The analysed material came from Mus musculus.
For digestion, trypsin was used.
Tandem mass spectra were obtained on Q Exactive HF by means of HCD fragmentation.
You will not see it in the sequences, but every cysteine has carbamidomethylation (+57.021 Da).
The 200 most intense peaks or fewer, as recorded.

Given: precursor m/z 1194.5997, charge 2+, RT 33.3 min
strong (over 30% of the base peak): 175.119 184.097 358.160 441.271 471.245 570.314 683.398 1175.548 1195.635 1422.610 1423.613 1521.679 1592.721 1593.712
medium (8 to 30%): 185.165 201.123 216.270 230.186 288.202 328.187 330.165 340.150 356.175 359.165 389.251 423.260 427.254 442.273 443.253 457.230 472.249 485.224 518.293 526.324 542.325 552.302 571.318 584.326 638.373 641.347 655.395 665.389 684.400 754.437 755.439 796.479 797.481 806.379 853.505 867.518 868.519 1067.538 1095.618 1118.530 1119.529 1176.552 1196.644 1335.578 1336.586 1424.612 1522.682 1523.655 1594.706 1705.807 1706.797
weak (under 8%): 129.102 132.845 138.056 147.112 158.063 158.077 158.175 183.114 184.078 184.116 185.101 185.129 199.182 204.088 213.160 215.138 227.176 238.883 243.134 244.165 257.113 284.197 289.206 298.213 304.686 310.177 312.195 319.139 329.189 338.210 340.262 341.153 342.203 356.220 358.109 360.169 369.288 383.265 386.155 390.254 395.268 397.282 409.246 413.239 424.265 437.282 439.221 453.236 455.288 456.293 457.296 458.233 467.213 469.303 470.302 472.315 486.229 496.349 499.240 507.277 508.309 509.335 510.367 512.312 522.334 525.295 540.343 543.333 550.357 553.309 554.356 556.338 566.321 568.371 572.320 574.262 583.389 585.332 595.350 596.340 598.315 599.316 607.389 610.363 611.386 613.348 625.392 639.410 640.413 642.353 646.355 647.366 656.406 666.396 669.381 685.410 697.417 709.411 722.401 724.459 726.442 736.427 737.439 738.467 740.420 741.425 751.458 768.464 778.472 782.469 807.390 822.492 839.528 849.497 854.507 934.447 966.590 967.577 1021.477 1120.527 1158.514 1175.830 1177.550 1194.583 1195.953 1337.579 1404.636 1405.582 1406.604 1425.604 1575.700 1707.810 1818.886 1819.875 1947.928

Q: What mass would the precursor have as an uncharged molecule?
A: Evaluating 2 × (m/z − 1.00728) gives 2387.185 Da.

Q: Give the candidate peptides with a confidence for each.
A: LVK(+100.02)EIIAVSCGPSQCQETIR (prob. 99%)

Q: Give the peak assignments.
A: b4 = 570.31, y12 = 1422.61, b3 = 441.27, int(K(+100.02)E) = 358.16, int(K(+100.02)EI) = 471.25, y12 iso1 = 1423.61, b5 = 683.40, y10 = 1175.55, y14 = 1592.72, y1 = 175.12, y13 = 1521.68, y14 iso1 = 1593.71, y9 = 1118.53, y3 = 389.25, int(VK(+100.02)E) = 457.23, y12 iso2 = 1424.61, y13 iso1 = 1522.68, y11 = 1335.58, y15 = 1705.81, y10 iso1 = 1176.55, b7 = 867.52, b4 iso1 = 571.32, int(K(+100.02)EII) = 584.33, b5 iso1 = 684.40, int(VK(+100.02)) = 328.19, b4-H2O = 552.30, y6 = 806.38, b3 iso1 = 442.27, y15 iso1 = 1706.80, b3-H2O = 423.26, y11 iso1 = 1336.59, b6 = 796.48, y14 iso2 = 1594.71, b5-H2O = 665.39, y9 iso1 = 1119.53, int(K(+100.02)EI) iso1 = 472.25, y2 = 288.20, a2 = 185.17, int(K(+100.02)E) iso1 = 359.17, int(K(+100.02)E-H2O) = 340.15, y4 = 518.29, int(EIIA) = 427.25, int(K(+100.02)E-CO) = 330.17, b7 iso1 = 868.52, b6 iso1 = 797.48, y5 = 646.36, y10 iso2 = 1177.55, int(EII) = 356.22, int(K(+100.02)EI-H2O) = 453.24, int(IIAV) = 397.28, y11 iso2 = 1337.58, b2 = 213.16, int(IIA) = 298.21, y16 = 1818.89, y6 iso1 = 807.39, y15 iso2 = 1707.81, y7 = 934.45, b8 = 966.59, int(EI) = 243.13, int(K(+100.02)EII) iso1 = 585.33, y12 iso3 = 1425.60, b4-H2O iso1 = 553.31, int(IAV) = 284.20, b5-H2O iso1 = 666.40, b6-H2O = 778.47, int(EII-H2O) = 338.21, y16 iso1 = 1819.88, y12-NH3 = 1405.58, int(II) = 227.18, y14-NH3 = 1575.70, int(VK(+100.02)E) iso1 = 458.23, y9 iso2 = 1120.53, b3-H2O iso1 = 424.27, y17 = 1947.93, int(VK(+100.02)E-H2O) = 439.22, y10-NH3 = 1158.51, b4 iso2 = 572.32, int(TI) = 215.14, int(VK(+100.02)) iso1 = 329.19, y8 = 1021.48, y3 iso1 = 390.25, a7 = 839.53, int(II-CO) = 199.18, int(K(+100.02)E) iso2 = 360.17, int(IA) = 185.13, y2 iso1 = 289.21, int(K(+100.02)E-H2O) iso1 = 341.15